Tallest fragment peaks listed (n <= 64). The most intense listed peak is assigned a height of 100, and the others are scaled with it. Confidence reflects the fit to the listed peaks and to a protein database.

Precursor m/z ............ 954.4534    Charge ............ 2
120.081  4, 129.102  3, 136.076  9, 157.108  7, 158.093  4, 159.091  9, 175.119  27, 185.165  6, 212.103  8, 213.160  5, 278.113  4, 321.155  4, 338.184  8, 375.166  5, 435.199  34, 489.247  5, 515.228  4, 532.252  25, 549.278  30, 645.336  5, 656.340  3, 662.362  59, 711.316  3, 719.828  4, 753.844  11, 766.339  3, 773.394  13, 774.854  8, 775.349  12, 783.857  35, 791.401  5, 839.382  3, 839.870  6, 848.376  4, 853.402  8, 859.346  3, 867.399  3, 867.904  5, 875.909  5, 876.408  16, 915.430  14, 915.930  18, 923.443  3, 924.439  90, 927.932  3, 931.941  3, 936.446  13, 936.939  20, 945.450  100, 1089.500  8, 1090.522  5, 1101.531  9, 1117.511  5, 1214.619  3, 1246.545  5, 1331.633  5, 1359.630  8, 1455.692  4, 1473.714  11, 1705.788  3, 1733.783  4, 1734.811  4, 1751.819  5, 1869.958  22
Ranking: not identified

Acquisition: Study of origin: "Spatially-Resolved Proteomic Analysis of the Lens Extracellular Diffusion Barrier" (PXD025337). The analysed material came from Bos taurus. enzyme=trypsin. Setup: Q Exactive Plus, HCD.